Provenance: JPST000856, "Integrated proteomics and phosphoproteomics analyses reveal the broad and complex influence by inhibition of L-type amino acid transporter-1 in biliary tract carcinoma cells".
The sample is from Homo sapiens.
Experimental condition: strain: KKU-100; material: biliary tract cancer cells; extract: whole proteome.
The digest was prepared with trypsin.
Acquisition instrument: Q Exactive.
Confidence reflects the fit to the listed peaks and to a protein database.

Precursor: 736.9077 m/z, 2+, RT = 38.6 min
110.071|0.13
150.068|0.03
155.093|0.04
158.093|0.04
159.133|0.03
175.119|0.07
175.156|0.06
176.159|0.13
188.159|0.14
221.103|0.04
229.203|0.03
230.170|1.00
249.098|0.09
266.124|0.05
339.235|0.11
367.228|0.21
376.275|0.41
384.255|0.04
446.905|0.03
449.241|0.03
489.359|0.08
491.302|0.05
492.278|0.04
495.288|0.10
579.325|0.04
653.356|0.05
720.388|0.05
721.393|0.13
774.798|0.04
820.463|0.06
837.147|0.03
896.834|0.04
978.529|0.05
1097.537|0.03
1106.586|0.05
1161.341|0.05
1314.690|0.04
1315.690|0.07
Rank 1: [TMT6plex]-HQGTVTEDK[TMT6plex]
How sure: 99%
Mods: a TMT 6/10/11-plex tag on the N-terminus and a TMT 6/10/11-plex tag on K9
Chemical formula: C57[13C]8H107N15[15N]2O21
Monoisotopic mass: 1471.8037 Da
Precursor error: -1.9 ppm
Share of listed intensity explained: 64%
Bonds covered: 6 of 8
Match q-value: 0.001
Source protein: SWI/SNF complex subunit SMARCC2 (SMARCC2, Q8TAQ2)
Taxon: Homo sapiens
Neutral mass: 1471.801 Da
Ions assigned:
110.071 → imm. H
230.170 → intact tag
339.235 → a1+
367.228 → b1+
376.275 → y1+
491.302 → y2+
495.288 → b2+
653.356 → b4+
721.393 → y4+
820.463 → y5+
978.529 → y7+
1097.537 → b8+
1106.586 → y8+